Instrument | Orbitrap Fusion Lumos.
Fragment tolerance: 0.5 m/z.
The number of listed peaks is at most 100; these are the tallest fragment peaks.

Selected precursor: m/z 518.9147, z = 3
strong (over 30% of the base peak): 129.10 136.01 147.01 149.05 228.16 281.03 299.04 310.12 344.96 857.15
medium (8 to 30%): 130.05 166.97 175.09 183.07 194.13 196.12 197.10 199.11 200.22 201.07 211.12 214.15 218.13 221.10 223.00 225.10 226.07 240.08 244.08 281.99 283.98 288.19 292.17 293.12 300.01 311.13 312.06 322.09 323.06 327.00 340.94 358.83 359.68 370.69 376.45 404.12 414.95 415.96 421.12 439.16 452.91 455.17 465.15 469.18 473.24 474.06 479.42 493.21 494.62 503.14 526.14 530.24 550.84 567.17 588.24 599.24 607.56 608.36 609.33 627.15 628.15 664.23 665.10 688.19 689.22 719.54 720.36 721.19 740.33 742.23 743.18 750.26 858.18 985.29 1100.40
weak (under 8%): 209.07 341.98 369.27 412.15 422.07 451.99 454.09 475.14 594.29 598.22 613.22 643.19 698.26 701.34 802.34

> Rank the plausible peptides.
PTAGQAAPPS[Phospho]QQPPK
P(correct): 0.99

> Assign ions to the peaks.
147.01 = y1, 244.08 = y2, 340.94 = y3, 469.18 = y4, 1100.40 = y10, 550.84 = y10(2+), 643.19 = y12(2+), 199.11 = b2, 327.00 = b4, 455.17 = b5, 228.16 = b5(2+), 526.14 = b6, 299.04 = b7(2+), 129.10 = y1-H2O, 594.29 = y12-H3PO4(2+), 607.56 = b13-H3PO4(2+) or b12(2+)